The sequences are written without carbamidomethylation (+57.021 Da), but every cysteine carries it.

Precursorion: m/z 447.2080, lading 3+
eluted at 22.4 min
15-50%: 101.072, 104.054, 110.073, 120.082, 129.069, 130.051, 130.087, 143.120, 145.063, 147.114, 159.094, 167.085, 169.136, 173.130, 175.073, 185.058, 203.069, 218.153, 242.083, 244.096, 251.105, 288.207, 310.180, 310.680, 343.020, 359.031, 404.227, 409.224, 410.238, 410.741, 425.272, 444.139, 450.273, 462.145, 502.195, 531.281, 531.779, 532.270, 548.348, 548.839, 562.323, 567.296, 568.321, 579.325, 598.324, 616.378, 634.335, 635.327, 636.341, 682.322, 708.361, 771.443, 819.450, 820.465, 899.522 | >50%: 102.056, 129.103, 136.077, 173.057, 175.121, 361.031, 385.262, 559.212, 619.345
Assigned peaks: {"b5": 559.21, "y1-H2O": 129.10, "imm Y": 136.08, "y2": 218.15, "y5": 682.32, "y1": 147.11, "imm W": 159.09, "y4": 567.30, "b4": 502.20, "y1-NH3": 130.09, "y3": 404.23}
Sequences that fit:
1. DRDDGVDYWAK (near certain, 99%)
Modifications: none | Molecular formula: C58H82N16O21 | Calculated mass: 1338.5840 Da | Share of listed intensity explained: 22% | Organism: Homo sapiens | Precursor neutral mass: 1338.602 Da | Cleavage: one end was not made by the enzyme

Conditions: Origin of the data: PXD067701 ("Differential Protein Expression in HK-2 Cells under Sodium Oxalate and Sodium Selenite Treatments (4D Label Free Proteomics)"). This one is from Homo sapiens. Experimental condition: strain: HK-2; material: cells. Enzyme used for proteolysis: trypsin. Instrument: Q Exactive; fragmentation: HCD.